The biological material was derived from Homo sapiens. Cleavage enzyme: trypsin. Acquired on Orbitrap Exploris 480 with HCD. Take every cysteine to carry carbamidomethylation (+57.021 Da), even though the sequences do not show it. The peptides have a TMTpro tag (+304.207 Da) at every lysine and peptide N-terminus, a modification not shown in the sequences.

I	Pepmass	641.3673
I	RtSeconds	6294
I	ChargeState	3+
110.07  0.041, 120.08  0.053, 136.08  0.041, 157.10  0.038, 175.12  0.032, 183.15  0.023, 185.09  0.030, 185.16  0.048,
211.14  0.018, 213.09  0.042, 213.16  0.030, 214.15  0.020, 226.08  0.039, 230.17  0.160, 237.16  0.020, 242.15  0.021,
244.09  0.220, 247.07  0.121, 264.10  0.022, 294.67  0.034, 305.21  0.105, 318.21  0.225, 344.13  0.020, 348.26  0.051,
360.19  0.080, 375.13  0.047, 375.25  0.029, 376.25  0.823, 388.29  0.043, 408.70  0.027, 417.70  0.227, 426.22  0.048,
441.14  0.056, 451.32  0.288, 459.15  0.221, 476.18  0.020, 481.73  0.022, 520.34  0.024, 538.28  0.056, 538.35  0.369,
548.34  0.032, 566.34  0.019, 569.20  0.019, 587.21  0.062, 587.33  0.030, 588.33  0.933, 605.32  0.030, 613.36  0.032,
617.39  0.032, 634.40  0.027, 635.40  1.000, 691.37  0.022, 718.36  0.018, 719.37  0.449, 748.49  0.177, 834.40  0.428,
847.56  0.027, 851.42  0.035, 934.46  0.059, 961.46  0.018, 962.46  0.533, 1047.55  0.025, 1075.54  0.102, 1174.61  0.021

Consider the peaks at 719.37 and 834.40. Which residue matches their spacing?
Peak-to-peak difference 115.03; matches aspartate (D), residue mass 115.03.

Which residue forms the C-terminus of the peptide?
Lysine, K.

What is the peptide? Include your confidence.
APDMDQLVLPSK
Probability correct: 0.99

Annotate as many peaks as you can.
635.40 [y3]; 588.33 [b3]; 376.25 [b1]; 962.46 [b6]; 719.37 [b4]; 834.40 [b5]; 538.35 [y2]; 451.32 [y1]; 318.21 [y3++]; 459.15 [internal PDMD]; 244.09 [internal DQ]; 748.49 [y4]; 247.07 [internal DM]; 305.21 [intact tag]; 1075.54 [b7]; 587.21 [internal PDMDQ]; 934.46 [a6]; 348.26 [a1]; 185.16 [internal LV-CO]; 375.13 [internal MDQ]; 213.09 [internal PD]; 157.10 [internal PS-CO]; 617.39 [y3-H2O]; 213.16 [internal LV]; 185.09 [internal PS]; 847.56 [y5]; 1047.55 [a7]; 520.34 [y2-H2O]; 183.15 [internal LP-CO]; 691.37 [a4]; 1174.61 [b8]; 242.15 [internal QL]; 214.15 [internal QL-CO]; 344.13 [internal PDM]; 211.14 [internal LP]

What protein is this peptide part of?
Mitochondrial amidoxime reducing component 2 (MTARC2, Q969Z3), residues 127 to 138.